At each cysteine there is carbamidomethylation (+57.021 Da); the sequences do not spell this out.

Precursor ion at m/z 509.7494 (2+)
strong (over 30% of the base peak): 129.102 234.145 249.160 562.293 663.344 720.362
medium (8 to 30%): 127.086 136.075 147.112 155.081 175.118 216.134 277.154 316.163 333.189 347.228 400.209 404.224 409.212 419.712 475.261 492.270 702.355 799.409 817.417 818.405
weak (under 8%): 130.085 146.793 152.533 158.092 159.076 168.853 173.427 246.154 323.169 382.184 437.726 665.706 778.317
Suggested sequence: SGGPGTSAASAR (almost certain, 99%)
Molecular formula: C39H67N15O17
Matched intensity: 55%
Bonds covered: 10 of 11
Taxon: Homo sapiens
Precursor neutral mass: 1017.484 Da
Specificity: one end was not made by the enzyme
Order not fixed by the main ion series: S1-G2
Interpreted peaks:
  562.293 y6
  720.362 y8
  663.344 y7
  409.212 y9(2+)
  475.261 y5
  175.118 y1
  817.417 y9
  404.224 y4
  400.209 y9-H2O(2+)
  127.086 GP-CO internal
  155.081 GP internal
  333.189 y3
  702.355 y8-H2O
  799.409 y9-H2O
  316.163 y3-NH3
  323.169 y7-H2O(2+)
  437.726 y10(2+)
  246.154 y2
  158.092 y1-NH3
  159.076 GT internal

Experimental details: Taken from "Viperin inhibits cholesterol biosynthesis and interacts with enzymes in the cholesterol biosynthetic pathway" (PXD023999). The sample was prepared from Homo sapiens. Sample conditions: strain: HEK293T; material: cells; genotype: 3x-FLAG empty vector; treatment: anti-FLAG pull-down; extract: anti-FLAG immunoprecipitation. The protease used was trypsin. Recorded with HCD fragmentation (instrument: Orbitrap Fusion).